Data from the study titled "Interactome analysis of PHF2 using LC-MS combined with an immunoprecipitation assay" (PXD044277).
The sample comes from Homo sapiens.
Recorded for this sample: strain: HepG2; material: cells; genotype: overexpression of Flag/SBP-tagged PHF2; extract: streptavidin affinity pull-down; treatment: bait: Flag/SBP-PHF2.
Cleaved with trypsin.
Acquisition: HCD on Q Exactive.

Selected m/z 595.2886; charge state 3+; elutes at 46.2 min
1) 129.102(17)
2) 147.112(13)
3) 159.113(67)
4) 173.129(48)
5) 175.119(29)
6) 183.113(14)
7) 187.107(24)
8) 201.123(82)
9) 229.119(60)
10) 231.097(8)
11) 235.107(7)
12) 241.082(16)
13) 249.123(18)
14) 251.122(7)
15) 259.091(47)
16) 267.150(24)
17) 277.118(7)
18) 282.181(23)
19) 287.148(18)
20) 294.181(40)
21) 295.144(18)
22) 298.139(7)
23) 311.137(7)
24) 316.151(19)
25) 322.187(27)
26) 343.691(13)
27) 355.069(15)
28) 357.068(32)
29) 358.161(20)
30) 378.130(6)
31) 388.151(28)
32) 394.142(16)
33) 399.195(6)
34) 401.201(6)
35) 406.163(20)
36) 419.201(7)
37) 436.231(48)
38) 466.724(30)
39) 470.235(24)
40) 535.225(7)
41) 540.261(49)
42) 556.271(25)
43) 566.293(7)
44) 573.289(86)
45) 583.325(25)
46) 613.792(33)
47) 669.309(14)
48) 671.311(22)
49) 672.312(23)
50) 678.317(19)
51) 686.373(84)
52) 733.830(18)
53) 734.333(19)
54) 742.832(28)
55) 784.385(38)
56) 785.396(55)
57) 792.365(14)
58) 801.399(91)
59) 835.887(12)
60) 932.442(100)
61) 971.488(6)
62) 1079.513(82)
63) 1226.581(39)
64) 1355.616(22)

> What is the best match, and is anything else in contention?
LSVEEFFMDLHNFR 99%

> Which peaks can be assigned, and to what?
159.113 is internal SV-28 | 173.129 is a2 | 175.119 is y1 | 183.113 is b2-18 | 187.107 is internal SV | 201.123 is b2 | 229.119 is internal VE | 231.097 is internal EE-28 | 241.082 is internal EE-18 | 249.123 is internal EF-28 | 259.091 is internal EE | 267.150 is internal FF-28 | 277.118 is internal EF | 282.181 is b3-18 | 287.148 is y4^2 | 295.144 is internal FF | 298.139 is internal SVE-18 | 316.151 is internal SVE | 322.187 is y2 | 343.691 is y5^2 | 358.161 is internal VEE | 388.151 is internal EEF-18 | 394.142 is internal FMD | 401.201 is y6^2 | 406.163 is internal EEF | 419.201 is y3-17 | 436.231 is y3 | 466.724 is y7^2 | 540.261 is y8^2 | 556.271 is y4-17 | 573.289 is y4 | 613.792 is y9^2 | 669.309 is y10-18^2 | 678.317 is y10^2 | 686.373 is y5 | 733.830 is y11-18^2 | 734.333 is y11-17^2 | 742.832 is y11^2 | 784.385 is y6-17 | 792.365 is y12^2 | 801.399 is y6 | 835.887 is y13^2 | 932.442 is y7 | 1079.513 is y8 | 1226.581 is y9 | 1355.616 is y10

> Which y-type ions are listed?
y1, y2, y3, y4, y5, y6, y7, y8, y9, y10, y11, y12 and y13.